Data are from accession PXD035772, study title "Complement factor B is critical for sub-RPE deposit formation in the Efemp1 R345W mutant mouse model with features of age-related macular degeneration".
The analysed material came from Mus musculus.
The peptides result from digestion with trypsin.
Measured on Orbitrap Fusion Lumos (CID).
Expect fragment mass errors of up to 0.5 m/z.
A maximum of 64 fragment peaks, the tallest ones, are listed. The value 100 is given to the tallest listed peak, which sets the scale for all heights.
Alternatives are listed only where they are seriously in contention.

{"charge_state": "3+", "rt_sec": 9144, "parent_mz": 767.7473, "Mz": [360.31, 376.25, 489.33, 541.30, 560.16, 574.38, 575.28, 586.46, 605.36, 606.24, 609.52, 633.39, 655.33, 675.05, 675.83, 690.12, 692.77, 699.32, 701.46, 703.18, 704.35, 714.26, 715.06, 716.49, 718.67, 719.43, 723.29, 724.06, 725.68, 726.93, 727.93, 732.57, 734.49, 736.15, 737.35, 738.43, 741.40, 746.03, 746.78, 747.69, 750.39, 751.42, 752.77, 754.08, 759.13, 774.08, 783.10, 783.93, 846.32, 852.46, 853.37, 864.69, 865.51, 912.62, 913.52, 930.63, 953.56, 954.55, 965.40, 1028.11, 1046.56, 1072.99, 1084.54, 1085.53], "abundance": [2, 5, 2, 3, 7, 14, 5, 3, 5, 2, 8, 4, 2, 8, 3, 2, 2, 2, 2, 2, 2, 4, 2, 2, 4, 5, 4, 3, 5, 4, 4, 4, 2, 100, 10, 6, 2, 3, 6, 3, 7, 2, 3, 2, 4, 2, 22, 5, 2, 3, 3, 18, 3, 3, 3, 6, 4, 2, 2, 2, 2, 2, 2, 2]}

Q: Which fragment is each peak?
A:
ion	m/z
y1	376.25
y3	574.38
y3 13C	575.28
b10^2+	609.52
b13^2+ or y13-H2O^2+	783.10
y5	852.46
b14^2+	864.69
y6	953.56
y6 13C	954.55
y7	1084.54
y7 13C	1085.53

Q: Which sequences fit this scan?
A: [TMT6plex]-RAFDLGATGVMTDYPTK[TMT6plex], probability 0.99

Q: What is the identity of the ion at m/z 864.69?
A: The signal at m/z 864.69 corresponds to b14^2+, namely the first 14 residues (RAFDLGATGVMTDY), charge 2+.

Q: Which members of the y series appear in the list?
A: y1, y3, y5, y6 and y7.